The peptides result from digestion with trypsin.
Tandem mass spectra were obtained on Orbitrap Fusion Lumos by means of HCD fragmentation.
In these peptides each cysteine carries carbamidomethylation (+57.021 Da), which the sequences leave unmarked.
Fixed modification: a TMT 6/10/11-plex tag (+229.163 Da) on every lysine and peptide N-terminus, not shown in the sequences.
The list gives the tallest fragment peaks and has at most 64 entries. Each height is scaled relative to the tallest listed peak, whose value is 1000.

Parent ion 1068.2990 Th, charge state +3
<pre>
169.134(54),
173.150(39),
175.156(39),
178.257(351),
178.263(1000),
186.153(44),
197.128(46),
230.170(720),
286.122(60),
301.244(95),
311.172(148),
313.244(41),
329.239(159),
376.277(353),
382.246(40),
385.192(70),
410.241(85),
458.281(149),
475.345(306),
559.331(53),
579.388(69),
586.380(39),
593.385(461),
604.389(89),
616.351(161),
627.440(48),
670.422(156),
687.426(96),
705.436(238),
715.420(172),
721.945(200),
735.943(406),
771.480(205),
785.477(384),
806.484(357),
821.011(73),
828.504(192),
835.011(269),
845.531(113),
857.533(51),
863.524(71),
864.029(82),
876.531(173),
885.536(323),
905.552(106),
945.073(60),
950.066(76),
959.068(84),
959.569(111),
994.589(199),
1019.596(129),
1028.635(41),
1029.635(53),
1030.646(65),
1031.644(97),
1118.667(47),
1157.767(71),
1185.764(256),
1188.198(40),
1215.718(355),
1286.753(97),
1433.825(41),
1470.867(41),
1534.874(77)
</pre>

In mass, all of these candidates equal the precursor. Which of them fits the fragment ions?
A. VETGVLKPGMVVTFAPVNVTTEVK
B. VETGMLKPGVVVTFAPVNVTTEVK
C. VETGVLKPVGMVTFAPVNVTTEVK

Choice A, VETGVLKPGMVVTFAPVNVTTEVK.

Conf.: near certain, 99%
Fragment matches:
  376.277 y(1)
  475.345 y(2)
  604.389 y(3)
  705.436 y(4)
  806.484 y(5)
  905.552 y(6)
  1019.596 y(7)
  1118.667 y(8)
  1215.718 y(9)
  1286.753 y(10)
  1433.825 y(11)
  1534.874 y(12)
  1188.198 y(18)(2+)
  329.239 b(1)
  458.281 b(2)
  559.331 b(3)
  616.351 b(4)
  715.420 b(5)
  828.504 b(6)
  1185.764 b(7)
  593.385 b(7)(2+)
  670.422 b(9)(2+)
  1470.867 b(10)
  735.943 b(10)(2+)
  785.477 b(11)(2+)
  835.011 b(12)(2+)
  885.536 b(13)(2+)
  959.068 b(14)(2+)
  994.589 b(15)(2+)
  586.380 y(3)-H2O
  687.426 y(4)-H2O
  876.531 b(13)-H2O(2+)
  950.066 b(14)-H2O(2+)
  301.244 a(1)
  1157.767 a(7)
  169.134 PV-CO internal
  197.128 PV internal
  286.122 PGM internal
  311.172 PVN internal
  385.192 PGMV internal
  410.241 PVNV internal
  627.440 GVLK internal
  230.170 cleaved tag
  959.569 b(14)(2+)+i